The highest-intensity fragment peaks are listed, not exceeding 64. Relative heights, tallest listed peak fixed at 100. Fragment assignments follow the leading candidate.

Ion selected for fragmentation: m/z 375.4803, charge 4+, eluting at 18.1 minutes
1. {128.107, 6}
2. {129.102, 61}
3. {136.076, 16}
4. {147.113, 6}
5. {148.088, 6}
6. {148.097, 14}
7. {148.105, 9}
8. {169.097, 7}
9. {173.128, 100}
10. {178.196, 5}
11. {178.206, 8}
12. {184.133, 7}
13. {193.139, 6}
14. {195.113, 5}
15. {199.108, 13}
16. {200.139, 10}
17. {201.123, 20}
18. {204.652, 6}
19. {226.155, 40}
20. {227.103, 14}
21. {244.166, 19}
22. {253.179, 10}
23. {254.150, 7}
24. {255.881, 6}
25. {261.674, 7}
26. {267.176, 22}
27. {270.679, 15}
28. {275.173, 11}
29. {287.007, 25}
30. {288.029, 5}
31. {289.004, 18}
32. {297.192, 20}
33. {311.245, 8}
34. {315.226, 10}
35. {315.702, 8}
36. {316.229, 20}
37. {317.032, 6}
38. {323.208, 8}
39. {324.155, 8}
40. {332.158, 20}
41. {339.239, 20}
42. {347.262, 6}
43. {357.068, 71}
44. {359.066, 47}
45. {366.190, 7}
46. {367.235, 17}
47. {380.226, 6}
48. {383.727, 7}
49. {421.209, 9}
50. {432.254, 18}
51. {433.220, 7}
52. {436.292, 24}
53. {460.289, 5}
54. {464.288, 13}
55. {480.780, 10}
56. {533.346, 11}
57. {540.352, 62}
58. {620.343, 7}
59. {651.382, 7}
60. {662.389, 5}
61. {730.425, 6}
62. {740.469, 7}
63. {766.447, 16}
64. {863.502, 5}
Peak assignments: y1 +K at 147.113, y2 +P at 244.166, y5 +PAK at 540.352, y5^2 at 270.679, y7 +PE at 766.447, y7^2 at 383.727, y8 +P at 863.502, y8^2 at 432.254, y9^2 +P at 480.780, b2 +TV at 201.123, b7^2 at 367.235, y1-18 at 129.102, y2-18 at 226.155, y6-18 at 651.382, a2 at 173.128, internal-PAK at 297.192, internal-PPE at 324.155, internal-PKI at 339.239, internal-PPPE at 421.209, internal-PKIP at 436.292, internal-PKIPP at 533.346, internal-PPEPAK at 620.343
Shortlist:
* TVPKIPPPEPAKPK | 99%
Modified residues: none; Chemical formula: C71H119N17O18; Error: +0.1 ppm; Share of listed intensity explained: 50%; Protein match: SHSP domain-containing protein (LOC112288210, A9RIP2); Protein positions: 141-154; Measured neutral mass: 1497.892 Da

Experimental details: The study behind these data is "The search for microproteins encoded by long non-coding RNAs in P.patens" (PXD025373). The sample under study is from Physcomitrium patens. Recorded for this sample: material: gametophore; extract: endogenous peptides. Sample preparation did not include digestion with a protease. Recorded with HCD fragmentation (instrument: Q Exactive HF).